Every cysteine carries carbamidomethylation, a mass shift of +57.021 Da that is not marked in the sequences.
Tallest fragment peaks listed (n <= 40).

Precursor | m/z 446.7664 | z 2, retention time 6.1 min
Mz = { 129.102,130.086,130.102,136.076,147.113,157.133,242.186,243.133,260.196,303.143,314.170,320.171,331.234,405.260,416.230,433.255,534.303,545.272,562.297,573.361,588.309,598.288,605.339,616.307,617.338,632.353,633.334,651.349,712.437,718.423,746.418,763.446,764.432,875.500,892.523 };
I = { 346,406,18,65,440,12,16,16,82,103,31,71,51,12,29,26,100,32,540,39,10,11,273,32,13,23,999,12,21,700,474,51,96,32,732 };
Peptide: YRLEALK
Confidence: 0.99
Elemental formula: C41H69N11O11 | Precursor error: +0.5 ppm | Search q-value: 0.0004 | Order not shown by the fragments: Y1-R2
Identified fragments: y1-H2O = 129.10 | y1-NH3 = 130.09 | Imm-Y = 136.08 | y1 = 147.11 | y2-H2O = 242.19 | internal-LE = 243.13 | y2 = 260.20 | b2-NH3 = 303.14 | internal-LEA = 314.17 | b2 = 320.17 | y3 = 331.23 | a3 = 405.26 | b3-NH3 = 416.23 | b3 = 433.26 | a4 = 534.30 | b4-NH3 = 545.27 | b4 = 562.30 | y5 = 573.36 | a5 = 605.34 | b5-NH3 = 616.31 | b5 = 633.33 | y6-NH3 = 712.44 | a6 = 718.42 | b6 = 746.42 | prec = 892.52

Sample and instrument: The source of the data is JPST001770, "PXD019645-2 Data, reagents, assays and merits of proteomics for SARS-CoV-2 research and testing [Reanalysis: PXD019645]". The peptides result from digestion with trypsin. For these measurements the instrument was Orbitrap Fusion Lumos.